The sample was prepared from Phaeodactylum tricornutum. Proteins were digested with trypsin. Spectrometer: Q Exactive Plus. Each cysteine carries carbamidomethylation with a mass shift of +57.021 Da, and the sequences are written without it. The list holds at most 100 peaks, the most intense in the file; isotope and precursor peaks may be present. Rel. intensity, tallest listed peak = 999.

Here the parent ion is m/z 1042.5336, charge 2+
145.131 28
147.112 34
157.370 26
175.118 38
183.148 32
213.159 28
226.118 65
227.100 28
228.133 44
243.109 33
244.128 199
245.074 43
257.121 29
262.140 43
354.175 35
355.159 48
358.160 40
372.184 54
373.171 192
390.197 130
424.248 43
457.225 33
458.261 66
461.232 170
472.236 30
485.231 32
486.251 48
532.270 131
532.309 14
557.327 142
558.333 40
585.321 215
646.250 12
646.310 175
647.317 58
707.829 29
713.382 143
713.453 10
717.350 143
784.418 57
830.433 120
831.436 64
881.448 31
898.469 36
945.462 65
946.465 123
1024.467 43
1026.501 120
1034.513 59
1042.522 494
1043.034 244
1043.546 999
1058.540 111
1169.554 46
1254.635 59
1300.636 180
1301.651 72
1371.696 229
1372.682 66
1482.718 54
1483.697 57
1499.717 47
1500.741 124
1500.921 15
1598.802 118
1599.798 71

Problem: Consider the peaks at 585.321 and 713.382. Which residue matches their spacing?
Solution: Delta = 128.061; match: glutamine (Q) (residue mass 128.059).

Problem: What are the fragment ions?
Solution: 147.112 (y1+); 262.140 (y2+); 390.197 (y3+); 461.232 (y4+); 532.270 (y5+); 646.310 (y6+); 717.350 (y7+); 830.433 (y8+); 945.462 (y9+); 1058.540 (y10+); 1300.636 (y12+); 1371.696 (y13+); 1499.717 (y14+); 1598.802 (y15+); 244.128 (b2+); 373.171 (b3+); 486.251 (b4+); 585.321 (b5+); 713.382 (b6+); 784.418 (b7+); 898.469 (b8+); 1026.501 (b9+); 1254.635 (b11+); 372.184 (y3-H2O+); 1169.554 (y11-NH3+); 1482.718 (y14-NH3+); 226.118 (b2-H2O+); 227.100 (b2-NH3+); 355.159 (b3-H2O+); 881.448 (b8-NH3+); 458.261 (a4+); 557.327 (a5+); 213.159 (int IV); 228.133 (int VQ); 243.109 (int NQ); 245.074 (int DE); 257.121 (int ANA); 358.160 (int DEI); 457.225 (int DEIV); 558.333 (a5+ isotope); 647.317 (y6+ isotope); 831.436 (y8+ isotope); 1301.651 (y12+ isotope); 1599.798 (y15+ isotope)

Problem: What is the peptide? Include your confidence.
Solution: KDEIVQANQLDLANAAQDK [99%]

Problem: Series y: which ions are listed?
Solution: y1, y2, y3, y4, y5, y6, y7, y8, y9, y10, y12, y13, y14 and y15.

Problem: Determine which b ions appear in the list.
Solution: b2, b3, b4, b5, b6, b7, b8, b9 and b11.

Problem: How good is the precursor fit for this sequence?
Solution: Error in ppm: -0.9 (calculated m/z 1042.5346).